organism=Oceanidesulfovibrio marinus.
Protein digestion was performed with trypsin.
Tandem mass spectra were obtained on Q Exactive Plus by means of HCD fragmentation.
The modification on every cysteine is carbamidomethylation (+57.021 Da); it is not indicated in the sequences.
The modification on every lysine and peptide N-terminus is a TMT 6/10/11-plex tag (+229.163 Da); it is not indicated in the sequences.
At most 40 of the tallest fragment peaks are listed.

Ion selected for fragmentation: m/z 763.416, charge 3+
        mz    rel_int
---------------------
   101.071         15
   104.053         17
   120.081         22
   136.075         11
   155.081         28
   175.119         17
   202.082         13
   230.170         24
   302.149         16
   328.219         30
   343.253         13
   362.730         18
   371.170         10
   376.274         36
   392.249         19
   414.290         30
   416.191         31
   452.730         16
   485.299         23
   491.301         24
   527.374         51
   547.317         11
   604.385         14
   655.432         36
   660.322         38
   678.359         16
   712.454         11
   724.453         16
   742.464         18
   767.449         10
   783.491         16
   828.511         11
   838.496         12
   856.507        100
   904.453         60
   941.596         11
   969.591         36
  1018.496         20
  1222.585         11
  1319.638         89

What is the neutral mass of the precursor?
Evaluating 3 × (m/z − 1.00728) gives 2287.226 Da.

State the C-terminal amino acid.
The residue is arginine (R).

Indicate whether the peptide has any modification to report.
The answer is no.

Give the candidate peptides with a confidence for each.
IALQSNIPGFNPEMSTALR
Posterior probability: 99%
Other candidates: none

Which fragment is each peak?
175.119 [y1] | 547.317 [y5] | 678.359 [y6] | 904.453 [y8] | 452.730 [y8²⁺] | 1018.496 [y9] | 1222.585 [y11] | 1319.638 [y12] | 660.322 [y12²⁺] | 343.253 [b1] | 414.290 [b2] | 527.374 [b3] | 655.432 [b4] | 742.464 [b5] | 856.507 [b6] | 969.591 [b7] | 724.453 [b5-H2O] | 838.496 [b6-H2O] | 828.511 [a6] | 941.596 [a7] | 155.081 [internal PG] | 202.082 [internal SN] | 302.149 [internal PGF] | 416.191 [internal PGFN] | 101.071 [imm(Q)] | 104.053 [imm(M)] | 120.081 [imm(F)] | 230.170 [tag ion]
Probably mixed in: AIVAQAMEMGATDYIDK (3+), giving 376.274 [y1] | 491.301 [y2] | 604.385 [y3] | 712.454 [b5] | 767.449 [y4] | 783.491 [b6]